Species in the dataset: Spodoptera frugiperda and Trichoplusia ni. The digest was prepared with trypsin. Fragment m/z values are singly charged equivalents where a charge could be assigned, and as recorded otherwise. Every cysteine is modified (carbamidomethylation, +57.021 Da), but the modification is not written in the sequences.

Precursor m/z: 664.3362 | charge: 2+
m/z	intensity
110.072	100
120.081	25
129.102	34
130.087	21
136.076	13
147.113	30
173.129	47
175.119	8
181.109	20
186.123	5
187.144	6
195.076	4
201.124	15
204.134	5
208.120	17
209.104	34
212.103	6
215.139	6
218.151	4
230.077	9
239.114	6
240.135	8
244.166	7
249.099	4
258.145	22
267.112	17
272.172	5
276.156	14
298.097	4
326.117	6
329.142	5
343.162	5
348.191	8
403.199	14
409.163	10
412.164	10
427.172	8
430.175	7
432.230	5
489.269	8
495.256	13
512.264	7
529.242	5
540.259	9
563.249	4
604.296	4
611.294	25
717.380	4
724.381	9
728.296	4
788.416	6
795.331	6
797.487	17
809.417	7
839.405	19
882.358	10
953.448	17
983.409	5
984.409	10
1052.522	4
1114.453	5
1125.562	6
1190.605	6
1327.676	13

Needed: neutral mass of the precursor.
The value is 1326.658 Da, the product of (m/z − 1.00728) and 2.

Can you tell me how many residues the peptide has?
Residue count: 11.

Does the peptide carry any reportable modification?
Yes, report dioxidation on W3.

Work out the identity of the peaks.
y1 (147.113), y2 (276.156), y4 (489.269), y5 (604.296), y6 (717.380), y7 (788.416), y10 (1190.605), b2 (209.104), b3 (427.172), b4 (540.259), b5 (611.294), b6 (724.381), b7 (839.405), b8 (953.448), b9 (1052.522), y1-H2O (129.102), y1-NH3 (130.087), y2-H2O (258.145), b3-H2O (409.163), a2 (181.109), a4 (512.264), int(DN) (230.077), int(LDN) (343.162), int(AW(diox)L) (403.199), imm(H) (110.072)

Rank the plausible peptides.
HAW(diox)LALDNVEK, strong, 90%